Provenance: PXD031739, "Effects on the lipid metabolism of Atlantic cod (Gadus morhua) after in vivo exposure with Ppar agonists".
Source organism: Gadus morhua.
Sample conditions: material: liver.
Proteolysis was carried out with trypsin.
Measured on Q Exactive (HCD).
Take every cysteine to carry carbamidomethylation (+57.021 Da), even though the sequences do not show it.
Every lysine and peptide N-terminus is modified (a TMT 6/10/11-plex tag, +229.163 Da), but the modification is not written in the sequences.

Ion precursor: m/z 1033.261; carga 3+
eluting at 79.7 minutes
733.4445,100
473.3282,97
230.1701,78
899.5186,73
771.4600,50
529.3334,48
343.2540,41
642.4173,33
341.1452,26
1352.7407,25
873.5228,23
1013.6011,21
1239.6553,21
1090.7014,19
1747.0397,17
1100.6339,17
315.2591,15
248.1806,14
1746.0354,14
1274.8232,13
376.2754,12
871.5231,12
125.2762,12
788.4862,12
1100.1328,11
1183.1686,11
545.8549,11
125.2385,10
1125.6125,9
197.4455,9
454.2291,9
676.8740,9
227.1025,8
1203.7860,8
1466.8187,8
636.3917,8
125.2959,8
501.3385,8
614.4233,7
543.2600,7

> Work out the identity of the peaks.
y1 (376.2754), y2 (473.3282), y3 (636.3917), y4 (733.4445), y5 (1090.7014), y5++ (545.8549), y6 (1203.7860), y7 (1274.8232), y11 (1746.0354), y11++ (873.5228), y15++ (1100.1328), b1 (343.2540), b2 (529.3334), b3 (642.4173), b4 (771.4600), b5 (899.5186), b7 (1125.6125), b8 (1239.6553), b9 (1352.7407), b16++ (1183.1686), a1 (315.2591), a2 (501.3385), a3 (614.4233), a5 (871.5231), internal PE (227.1025), internal PEN (341.1452), internal PENL (454.2291), internal PTCLA (543.2600), cleaved tag (230.1701), y15++ M+1 (1100.6339), y11 M+1 (1747.0397)

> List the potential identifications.
1. LWIEQPENLPTCLALKPYPK	very high

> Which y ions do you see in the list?
y1, y2, y3, y4, y5, y6, y7, y11 and y15.

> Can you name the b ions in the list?
b1, b2, b3, b4, b5, b7, b8, b9 and b16.

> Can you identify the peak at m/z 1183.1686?
m/z 1183.1686 is labelled b16++, which refers to the first 16 residues (LWIEQPENLPTCLALK), charge 2+.

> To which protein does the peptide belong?
peptidyl-tRNA hydrolase (A0A8C5A3F7), residues 108 to 127.